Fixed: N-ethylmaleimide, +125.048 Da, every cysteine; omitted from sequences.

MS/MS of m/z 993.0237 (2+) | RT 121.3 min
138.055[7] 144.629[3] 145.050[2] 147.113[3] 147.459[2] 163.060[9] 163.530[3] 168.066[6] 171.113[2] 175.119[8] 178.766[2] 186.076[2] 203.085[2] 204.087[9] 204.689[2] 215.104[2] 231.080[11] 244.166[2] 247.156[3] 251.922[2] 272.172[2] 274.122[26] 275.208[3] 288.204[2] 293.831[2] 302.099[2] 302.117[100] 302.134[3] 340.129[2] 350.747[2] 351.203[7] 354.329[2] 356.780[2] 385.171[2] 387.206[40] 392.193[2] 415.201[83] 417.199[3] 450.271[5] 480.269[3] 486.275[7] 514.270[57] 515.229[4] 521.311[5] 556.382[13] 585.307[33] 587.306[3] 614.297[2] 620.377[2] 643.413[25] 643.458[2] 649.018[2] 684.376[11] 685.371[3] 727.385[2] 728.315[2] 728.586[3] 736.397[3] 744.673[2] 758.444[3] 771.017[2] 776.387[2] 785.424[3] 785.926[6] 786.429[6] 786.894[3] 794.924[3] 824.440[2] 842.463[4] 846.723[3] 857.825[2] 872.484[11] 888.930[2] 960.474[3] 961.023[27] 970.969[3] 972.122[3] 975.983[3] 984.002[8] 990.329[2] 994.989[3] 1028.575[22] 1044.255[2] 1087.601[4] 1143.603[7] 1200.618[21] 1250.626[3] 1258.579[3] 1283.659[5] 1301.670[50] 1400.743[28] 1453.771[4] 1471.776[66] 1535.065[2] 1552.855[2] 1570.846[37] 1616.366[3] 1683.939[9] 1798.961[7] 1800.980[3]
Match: [+26.0157]-M[+15.9949]GAIVAVTGDGVNDSPALKK, probability 90%
Modified residues: an acetaldehyde adduct on the N-terminus and oxidation on M1
Error: +1.5 ppm
Explained intensity: 80%
Neutral mass: 1984.033 Da
Fragment assignments:
- 147.113: y1
- 171.113: internal VA
- 203.085: a2
- 231.080: b2
- 274.122: a3
- 275.208: y2
- 302.117: b3
- 351.203: b4-CH4SO
- 387.206: a4
- 415.201: b4
- 450.271: b5-CH4SO
- 486.275: a5
- 514.270: b5
- 521.311: b6-CH4SO
- 556.382: y5
- 585.307: b6
- 620.377: b7-CH4SO
- 643.413: y6
- 684.376: b7
- 727.385: y15-H2O++
- 736.397: y15++
- 758.444: y7
- 785.424: b8
- 785.926: y16++
- 786.429: y16++ isotope
- 824.440: b9-H2O
- 842.463: y17++
- 872.484: y8
- 961.023: precursor-CH4SO++
- 1028.575: y10
- 1143.603: y11
- 1200.618: y12
- 1283.659: y13-H2O
- 1301.670: y13
- 1400.743: y14
- 1453.771: y15-H2O
- 1471.776: y15
- 1570.846: y16
- 1683.939: y17

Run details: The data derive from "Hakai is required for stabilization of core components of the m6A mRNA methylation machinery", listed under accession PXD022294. Sample origin: Drosophila melanogaster. Sample details: strain: S2R+; material: cells; genotype: control knockdown (lacZ dsRNA). Proteins were cut into peptides with trypsin. Fragmentation was carried out by HCD, with Q Exactive Plus as the instrument.